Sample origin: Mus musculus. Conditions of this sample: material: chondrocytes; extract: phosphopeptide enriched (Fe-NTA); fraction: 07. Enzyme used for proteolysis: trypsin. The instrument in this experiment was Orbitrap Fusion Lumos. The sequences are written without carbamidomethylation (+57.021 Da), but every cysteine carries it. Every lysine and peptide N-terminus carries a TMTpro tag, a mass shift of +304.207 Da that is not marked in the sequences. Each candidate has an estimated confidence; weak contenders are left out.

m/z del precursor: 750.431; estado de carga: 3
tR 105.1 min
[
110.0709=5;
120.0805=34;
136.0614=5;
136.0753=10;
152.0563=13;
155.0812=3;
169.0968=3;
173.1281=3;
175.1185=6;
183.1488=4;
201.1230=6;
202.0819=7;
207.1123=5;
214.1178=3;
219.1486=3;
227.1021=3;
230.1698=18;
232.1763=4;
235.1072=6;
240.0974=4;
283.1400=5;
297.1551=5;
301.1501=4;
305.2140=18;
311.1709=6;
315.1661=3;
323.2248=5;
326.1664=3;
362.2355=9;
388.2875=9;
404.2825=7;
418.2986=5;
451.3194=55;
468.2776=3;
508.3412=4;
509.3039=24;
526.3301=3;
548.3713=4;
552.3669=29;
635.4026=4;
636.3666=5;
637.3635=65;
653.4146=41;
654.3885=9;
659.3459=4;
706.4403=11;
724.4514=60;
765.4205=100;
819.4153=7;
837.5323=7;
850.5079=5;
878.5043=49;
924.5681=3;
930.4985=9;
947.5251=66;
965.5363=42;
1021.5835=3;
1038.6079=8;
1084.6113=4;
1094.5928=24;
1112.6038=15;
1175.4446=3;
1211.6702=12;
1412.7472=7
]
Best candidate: GFQQISFVNSIATTK, probability 99%
Modifications: only the fixed ones; Chemical formula: C90[13C]14H167N21[15N]4O29; Monoisotopic mass: 2248.2713 Da; Intensity explained: 82%; Bond coverage: 14 of 14; Source protein: DNA topoisomerase 2-beta (Top2b, Q64511); Location: 316-330; Taxon: Mus musculus; Measured neutral mass: 2248.271 Da
Peak annotations: 765.4205 is b4, 947.5251 is b6-H2O, 637.3635 is b3, 724.4514 is y4, 451.3194 is y1, 878.5043 is b5, 965.5363 is b6, 653.4146 is y3, 120.0805 is imm. F, 552.3669 is y2, 1094.5928 is b7-H2O, 509.3039 is b2, 305.2140 is whole tag, 1112.6038 is b7, 1211.6702 is b8, 706.4403 is y4-H2O, 362.2355 is b1, 1038.6079 is y7, 837.5323 is y5, 202.0819 is internal NS, 1412.7472 is b10, 235.1072 is internal SF, 201.1230 is internal IS, 283.1400 is internal VNS-H2O, 850.5079 is a5, 207.1123 is internal SF-CO, 297.1551 is internal NSI-H2O, 301.1501 is internal VNS, 1084.6113 is a7, 635.4026 is y3-H2O, 1021.5835 is y7-NH3, 924.5681 is y6, 214.1178 is internal VN, 173.1281 is internal IS-CO, 315.1661 is internal NSI